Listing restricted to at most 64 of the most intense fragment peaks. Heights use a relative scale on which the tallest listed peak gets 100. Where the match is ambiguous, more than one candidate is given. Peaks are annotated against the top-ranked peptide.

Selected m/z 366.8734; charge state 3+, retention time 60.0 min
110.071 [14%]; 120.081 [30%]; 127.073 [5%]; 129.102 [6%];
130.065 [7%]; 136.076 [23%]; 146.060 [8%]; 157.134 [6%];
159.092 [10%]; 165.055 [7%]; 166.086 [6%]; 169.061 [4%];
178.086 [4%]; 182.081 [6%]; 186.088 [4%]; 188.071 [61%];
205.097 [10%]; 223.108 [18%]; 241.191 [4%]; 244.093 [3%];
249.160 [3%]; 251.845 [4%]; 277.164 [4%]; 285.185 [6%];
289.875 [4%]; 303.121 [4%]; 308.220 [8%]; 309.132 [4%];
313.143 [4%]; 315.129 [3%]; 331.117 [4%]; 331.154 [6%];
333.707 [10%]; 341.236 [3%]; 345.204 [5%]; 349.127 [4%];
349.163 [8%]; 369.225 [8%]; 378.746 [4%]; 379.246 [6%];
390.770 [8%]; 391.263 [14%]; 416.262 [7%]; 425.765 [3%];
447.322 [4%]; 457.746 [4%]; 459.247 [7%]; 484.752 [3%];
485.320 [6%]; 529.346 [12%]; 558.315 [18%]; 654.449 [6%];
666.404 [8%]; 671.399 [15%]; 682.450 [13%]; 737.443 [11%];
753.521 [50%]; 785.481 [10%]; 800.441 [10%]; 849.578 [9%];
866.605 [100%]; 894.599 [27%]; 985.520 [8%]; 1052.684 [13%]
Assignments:
| m/z | ion |
|---|---|
| 110.071 | immonium H |
| 120.081 | immonium F |
| 157.134 | a2+ |
| 166.086 | y1+ |
| 457.746 | y7++ |
| 459.247 | y3+ |
| 484.752 | y8-NH3++ |
| 558.315 | y4+ |
| 671.399 | y5+ |
| 800.441 | y6+ |
| 985.520 | y8+ |
Best candidate: LANELVRHF
Reliability: near certain
Modified residues: none; Taxon: Homo sapiens; Measured neutral mass: 1097.598 Da; Residues the ladder does not order: R7-H8

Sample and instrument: The specimen is from Homo sapiens. Data were acquired on peptides that had not been treated with a protease. MS/MS acquired on Orbitrap Ascend.